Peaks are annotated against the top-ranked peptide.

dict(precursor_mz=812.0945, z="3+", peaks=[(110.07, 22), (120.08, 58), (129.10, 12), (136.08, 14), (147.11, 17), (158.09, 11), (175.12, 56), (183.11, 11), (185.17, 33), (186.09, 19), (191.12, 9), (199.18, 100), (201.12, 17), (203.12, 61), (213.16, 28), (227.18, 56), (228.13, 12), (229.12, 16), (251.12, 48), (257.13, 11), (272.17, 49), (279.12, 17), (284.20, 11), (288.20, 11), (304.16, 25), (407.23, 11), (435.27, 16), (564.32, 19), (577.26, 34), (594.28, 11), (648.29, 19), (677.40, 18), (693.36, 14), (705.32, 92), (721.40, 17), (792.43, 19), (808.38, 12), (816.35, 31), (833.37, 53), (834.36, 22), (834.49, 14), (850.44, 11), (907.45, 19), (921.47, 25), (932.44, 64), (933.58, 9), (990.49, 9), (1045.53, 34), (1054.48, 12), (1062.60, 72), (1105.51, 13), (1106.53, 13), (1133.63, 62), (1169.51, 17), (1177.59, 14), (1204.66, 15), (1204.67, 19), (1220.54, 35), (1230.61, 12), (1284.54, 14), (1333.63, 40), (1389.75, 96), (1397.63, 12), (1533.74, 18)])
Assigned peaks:
  1389.75 b15+
  705.32 y7+
  1062.60 b11+
  932.44 y9+
  1133.63 b12+
  175.12 y1+
  833.37 y8+
  1045.53 y10+
  577.26 y5+
  185.17 a2+
  816.35 y8-NH3+
  213.16 b2+
  304.16 y2+
  110.07 imm. H
  1204.67 b13+
  186.09 internal AN
  648.29 y6+
  201.12 internal SL
  721.40 b8+
  229.12 internal VE
  1230.61 y12+
  228.13 internal VQ
  158.09 y1-NH3+
  257.13 internal AAN
  284.20 b3+
  183.11 internal SL-H2O
Best hit: LVAAAAHSLVEAANALVQGAGSEER
Conf.: very strong
Molecular formula: C103H172N32O36; Precursor mass error: +0.2 ppm; Matched intensity: 50%; Bond coverage: 14 of 24; Neutral mass: 2433.262 Da

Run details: Species in the dataset: Spodoptera frugiperda and Trichoplusia ni. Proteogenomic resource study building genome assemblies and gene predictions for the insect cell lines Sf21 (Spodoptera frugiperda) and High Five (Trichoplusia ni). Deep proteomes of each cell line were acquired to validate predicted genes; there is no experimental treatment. Sample details: strain: Sf21; material: cells; extract: tryptic peptides, high pH reversed-phase prefractionated; method: MaxQuant Andromeda peak list, HCD FTMS. The digesting enzyme was trypsin. The software merged each recognised isotope cluster into one peak at charge 1.